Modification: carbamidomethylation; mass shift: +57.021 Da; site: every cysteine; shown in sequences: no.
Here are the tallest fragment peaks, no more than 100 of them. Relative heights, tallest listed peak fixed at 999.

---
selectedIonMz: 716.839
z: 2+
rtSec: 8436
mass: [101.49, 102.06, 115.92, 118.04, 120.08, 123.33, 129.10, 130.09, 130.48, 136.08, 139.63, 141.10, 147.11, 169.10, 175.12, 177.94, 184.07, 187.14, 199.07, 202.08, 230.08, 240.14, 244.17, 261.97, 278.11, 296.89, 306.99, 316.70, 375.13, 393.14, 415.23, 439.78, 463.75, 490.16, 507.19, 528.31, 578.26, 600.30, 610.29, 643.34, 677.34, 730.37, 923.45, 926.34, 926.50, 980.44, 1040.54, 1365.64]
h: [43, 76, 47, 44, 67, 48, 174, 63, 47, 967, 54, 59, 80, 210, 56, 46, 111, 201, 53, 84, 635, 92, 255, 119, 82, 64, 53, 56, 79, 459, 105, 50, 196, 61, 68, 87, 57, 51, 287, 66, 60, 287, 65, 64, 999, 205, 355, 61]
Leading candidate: NDYNPVSDIGNPK
Probability: 99%
Could also be: n/a
Modifications: none
Monoisotopic mass: 1431.6630 Da
Matched intensity: 68%
Bonds covered: 9 of 12
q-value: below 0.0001
Residues whose order the peaks leave open: N1-D2, P5-V6, G10-N11
Fragment matches:
y1 147.11
y2 244.17
y4 415.23
y5 528.31
y6 643.34
y7 730.37
y9 926.50
y9^2 463.75
y10 1040.54
b2 230.08
b3 393.14
b4 507.19
y1-18 129.10
y1-17 130.09
b3-18 375.13
b4-17 490.16
a2 202.08
int. YN 278.11
Imm-Y 136.08

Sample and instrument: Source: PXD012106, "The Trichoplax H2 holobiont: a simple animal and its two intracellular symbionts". Sample species: Trichoplax sp. H2. FASP digestion of pooled Trichoplax (10 or 30 animals), 0.8-3 ug peptide, nanoLC 75 cm C18 column with 460 min gradient, Q Exactive Plus. Sample conditions: material: whole animals. The proteins underwent trypsin digestion. Ions fragmented via HCD.